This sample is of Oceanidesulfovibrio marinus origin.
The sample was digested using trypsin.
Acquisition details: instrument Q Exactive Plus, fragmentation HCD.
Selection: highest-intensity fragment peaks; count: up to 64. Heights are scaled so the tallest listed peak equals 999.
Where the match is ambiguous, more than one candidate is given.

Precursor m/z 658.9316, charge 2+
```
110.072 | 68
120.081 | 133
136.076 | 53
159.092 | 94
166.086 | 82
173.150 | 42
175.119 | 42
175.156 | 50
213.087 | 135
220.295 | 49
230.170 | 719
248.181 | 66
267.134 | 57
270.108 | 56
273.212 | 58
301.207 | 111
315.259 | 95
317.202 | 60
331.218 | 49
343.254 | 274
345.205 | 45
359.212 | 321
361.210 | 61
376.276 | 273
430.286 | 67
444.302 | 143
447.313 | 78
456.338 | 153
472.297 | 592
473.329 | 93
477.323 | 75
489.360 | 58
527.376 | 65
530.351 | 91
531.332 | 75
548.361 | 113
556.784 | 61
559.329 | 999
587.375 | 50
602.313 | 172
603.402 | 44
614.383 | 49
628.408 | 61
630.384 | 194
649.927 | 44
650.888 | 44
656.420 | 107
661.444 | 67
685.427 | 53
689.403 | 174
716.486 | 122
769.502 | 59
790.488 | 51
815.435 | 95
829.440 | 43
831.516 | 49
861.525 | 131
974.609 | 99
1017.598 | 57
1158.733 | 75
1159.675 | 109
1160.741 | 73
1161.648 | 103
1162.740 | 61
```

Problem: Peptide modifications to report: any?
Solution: Yes. Modification entry: a TMT 6/10/11-plex tag on the N-terminus and a TMT 6/10/11-plex tag on K8.

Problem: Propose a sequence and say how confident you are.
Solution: [+229.1629]-LIAEITAK[+229.1629] [99%]

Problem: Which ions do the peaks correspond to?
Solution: {"intact tag": 230.170, "a1+": 315.259, "b1+": 343.254, "y1+": 376.276, "y2-NH3+": 430.286, "y2+": 447.313, "b2+": 456.338, "b3+": 527.376, "y3-H2O+": 530.351, "y3-NH3+": 531.332, "y3+": 548.361, "prec-H2O++": 649.927, "b4+": 656.420, "y4+": 661.444, "b5+": 769.502, "y5+": 790.488, "y6+": 861.525, "y7+": 974.609}
Another precursor seems to contribute: [+229.1629]-AWDLNLK[+229.1629], 2+, precursor 659.40. Ions: y2+ 489.360, b3+ 602.313, y3+ 603.402, y4+ 716.486, b5+ 829.440, y5+ 831.516, y6+ 1017.598